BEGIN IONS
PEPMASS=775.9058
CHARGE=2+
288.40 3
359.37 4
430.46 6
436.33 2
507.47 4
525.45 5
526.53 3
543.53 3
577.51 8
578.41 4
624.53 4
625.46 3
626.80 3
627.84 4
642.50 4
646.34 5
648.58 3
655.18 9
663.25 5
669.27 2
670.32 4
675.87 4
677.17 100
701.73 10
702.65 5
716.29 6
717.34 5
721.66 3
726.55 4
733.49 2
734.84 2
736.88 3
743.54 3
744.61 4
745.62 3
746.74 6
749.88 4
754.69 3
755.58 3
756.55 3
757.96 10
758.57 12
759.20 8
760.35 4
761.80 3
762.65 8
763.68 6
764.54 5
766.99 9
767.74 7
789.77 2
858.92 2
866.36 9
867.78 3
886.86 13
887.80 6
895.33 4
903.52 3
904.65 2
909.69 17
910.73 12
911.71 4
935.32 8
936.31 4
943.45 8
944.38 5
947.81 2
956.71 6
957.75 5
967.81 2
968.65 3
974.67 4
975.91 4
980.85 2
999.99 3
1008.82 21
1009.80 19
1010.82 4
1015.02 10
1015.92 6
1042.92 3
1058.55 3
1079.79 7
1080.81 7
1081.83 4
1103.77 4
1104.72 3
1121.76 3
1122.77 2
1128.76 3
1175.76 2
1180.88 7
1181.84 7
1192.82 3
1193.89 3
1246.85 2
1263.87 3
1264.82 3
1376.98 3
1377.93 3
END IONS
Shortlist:
1. ELQTAVM(+15.99)NAFAALR - 99%
Modifications: oxidation on M7
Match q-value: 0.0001
Neutral mass: 1549.797 Da
Labelled peaks: 288.40 y2, 359.37 y3, 430.46 y4, 577.51 y5, 648.58 y6, 762.65 y7, 909.69 y8, 1008.82 y9, 1079.79 y10, 1180.88 y11, 655.18 y12 2+, 543.53 b5, 642.50 b6, 903.52 b8, 974.67 b9, 1121.76 b10, 1192.82 b11, 1263.87 b12, 1376.98 b13, 525.45 b5-H2O, 624.53 b6-H2O, 956.71 b9-H2O, 1103.77 b10-H2O, 1175.76 b11-NH3, 1246.85 b12-NH3, 766.99 precursor-H2O 2+, 578.41 y5 13C, 910.73 y8 13C, 1122.77 b10 13C, 1193.89 b11 13C, 1264.82 b12 13C, 1377.93 b13 13C

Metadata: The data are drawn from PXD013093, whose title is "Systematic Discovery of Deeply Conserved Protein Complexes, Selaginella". Sample species: Selaginella moellendorffii. The sample: run type: fraction series; material: green tissue; extract: native protein extract, size exclusion chromatography; fraction: SEC fraction 20. Digestion was done with trypsin. The experiment used Orbitrap Fusion Lumos as its mass spectrometer. MS2 resolution: low (0.5 m/z tolerance).